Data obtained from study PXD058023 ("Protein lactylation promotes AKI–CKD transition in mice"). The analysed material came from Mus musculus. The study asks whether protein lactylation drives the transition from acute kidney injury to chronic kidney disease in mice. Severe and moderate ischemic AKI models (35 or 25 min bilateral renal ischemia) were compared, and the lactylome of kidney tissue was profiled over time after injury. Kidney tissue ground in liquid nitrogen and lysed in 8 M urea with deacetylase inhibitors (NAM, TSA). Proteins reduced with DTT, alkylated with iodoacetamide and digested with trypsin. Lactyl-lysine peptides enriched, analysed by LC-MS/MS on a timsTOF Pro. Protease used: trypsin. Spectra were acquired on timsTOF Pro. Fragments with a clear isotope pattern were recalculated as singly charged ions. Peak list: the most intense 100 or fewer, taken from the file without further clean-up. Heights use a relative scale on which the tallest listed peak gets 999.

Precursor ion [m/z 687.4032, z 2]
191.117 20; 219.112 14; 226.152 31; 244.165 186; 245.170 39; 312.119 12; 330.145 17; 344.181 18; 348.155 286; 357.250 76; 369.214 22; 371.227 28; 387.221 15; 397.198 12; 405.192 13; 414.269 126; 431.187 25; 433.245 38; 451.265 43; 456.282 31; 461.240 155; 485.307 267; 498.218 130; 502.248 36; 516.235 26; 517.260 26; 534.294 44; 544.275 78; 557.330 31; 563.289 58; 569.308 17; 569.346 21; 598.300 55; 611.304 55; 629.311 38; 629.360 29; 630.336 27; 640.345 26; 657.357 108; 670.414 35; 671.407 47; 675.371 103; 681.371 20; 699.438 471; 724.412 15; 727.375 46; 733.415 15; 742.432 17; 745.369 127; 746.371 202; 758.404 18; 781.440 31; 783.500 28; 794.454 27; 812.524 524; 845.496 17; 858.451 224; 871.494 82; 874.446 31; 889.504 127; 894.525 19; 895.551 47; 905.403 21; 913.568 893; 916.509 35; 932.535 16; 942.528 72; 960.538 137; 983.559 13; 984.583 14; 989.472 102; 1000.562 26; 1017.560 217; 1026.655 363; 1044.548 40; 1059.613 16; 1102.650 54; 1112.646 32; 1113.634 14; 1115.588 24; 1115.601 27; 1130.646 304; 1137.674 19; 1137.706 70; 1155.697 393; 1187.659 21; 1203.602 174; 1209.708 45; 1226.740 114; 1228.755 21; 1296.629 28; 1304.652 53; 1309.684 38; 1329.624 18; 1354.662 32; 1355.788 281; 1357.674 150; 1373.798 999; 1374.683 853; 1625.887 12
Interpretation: FAELTLK[hydroxyisobutyryl]AGIPK
Conf.: probable
Not ruled out: none in contention
Molecular formula: C65H108N14O18 | Monoisotopic mass: 1372.7966 Da | Precursor mass error: -3.5 ppm | Bond coverage: 10 of 11 | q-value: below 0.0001 | Taxon: Mus musculus | Residues the ladder does not order: P11-K12
Marked peaks:
  244.17 y2
  357.25 y3
  414.27 y4
  485.31 y5
  699.44 y6
  812.52 y7
  913.57 y8
  1026.66 y9
  1155.70 y10
  1226.74 y11
  219.11 b2
  348.16 b3
  461.24 b4
  675.37 b6
  889.50 b7
  960.54 b8
  1017.56 b9
  1130.65 b10
  226.15 y2-H2O
  895.55 y8-H2O
  569.35 y10-H2O++
  330.15 b3-H2O
  544.28 b5-H2O
  657.36 b6-H2O
  871.49 b7-H2O
  942.53 b8-H2O
  191.12 a2
  433.25 a4
  1102.65 a10
  1373.80 p
  344.18 int ELT
  456.28 int LK[hydroxyisobutyryl]AG
  245.17 y2 isotope